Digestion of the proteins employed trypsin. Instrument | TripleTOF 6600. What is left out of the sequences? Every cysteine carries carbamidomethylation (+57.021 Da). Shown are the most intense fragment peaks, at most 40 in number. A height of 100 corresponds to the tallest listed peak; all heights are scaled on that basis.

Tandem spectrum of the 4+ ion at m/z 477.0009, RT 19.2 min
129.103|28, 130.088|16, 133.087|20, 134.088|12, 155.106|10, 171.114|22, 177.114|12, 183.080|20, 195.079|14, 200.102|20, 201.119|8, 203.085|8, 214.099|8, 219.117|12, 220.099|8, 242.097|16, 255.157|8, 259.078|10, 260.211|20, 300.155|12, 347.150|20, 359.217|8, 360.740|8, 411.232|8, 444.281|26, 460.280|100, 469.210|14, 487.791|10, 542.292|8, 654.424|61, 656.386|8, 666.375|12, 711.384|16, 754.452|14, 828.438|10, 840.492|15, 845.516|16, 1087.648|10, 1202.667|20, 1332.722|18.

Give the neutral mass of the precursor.
(m/z − 1.00728) × 4 = 1903.974 Da.

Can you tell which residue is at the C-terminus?
That is lysine (K).

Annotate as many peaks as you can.
* 129.103 = y1-H2O
* 130.088 = y1-NH3
* 183.080 = b2-NH3
* 200.102 = b2
* 359.217 = y6^2
* 460.280 = y4
* 487.791 = y8^2
* 666.375 = y11^2
* 845.516 = y7
* 1087.648 = y9
* 1202.667 = y10

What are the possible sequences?
AQM[+15.9949]VQEDLEKTRAELK - 0.99

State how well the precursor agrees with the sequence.
Against the calculated m/z of 476.9991, the error is +3.8 ppm.

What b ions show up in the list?
b2.

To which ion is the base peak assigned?
m/z 460.280 represents y4, namely the last 4 residues (AELK), charge 1+.

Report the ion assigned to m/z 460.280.
It is y4 at m/z 460.280: the last 4 residues (AELK), charge 1+.